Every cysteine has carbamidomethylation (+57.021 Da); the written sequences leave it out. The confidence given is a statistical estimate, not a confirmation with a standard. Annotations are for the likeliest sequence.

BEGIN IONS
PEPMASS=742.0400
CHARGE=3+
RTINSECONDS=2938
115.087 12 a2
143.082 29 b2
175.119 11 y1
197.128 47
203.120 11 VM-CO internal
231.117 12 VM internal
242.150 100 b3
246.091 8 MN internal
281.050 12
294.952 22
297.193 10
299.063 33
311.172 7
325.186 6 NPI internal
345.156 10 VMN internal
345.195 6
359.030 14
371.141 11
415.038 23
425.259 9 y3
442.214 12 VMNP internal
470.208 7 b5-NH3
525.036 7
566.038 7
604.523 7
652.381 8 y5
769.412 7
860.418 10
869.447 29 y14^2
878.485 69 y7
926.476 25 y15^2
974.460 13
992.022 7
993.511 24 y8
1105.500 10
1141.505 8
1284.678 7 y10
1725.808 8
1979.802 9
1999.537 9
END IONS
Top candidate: AAVMNPINEYKDPENILHR
Confidence: highly likely
Mods: none
Theoretical neutral mass: 2223.1106 Da
Bond coverage: 10 of 18
Source protein: Conserved oligomeric Golgi complex subunit 6 (COG6, Q9Y2V7)
Residues: 629-647
Neutral mass: 2223.098 Da
Order taken from the database: P6-E9, Y10-K11, P13-E14, N15-I16, L17-H18

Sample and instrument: The sample was prepared from Homo sapiens. The peptide ions were fragmented by HCD.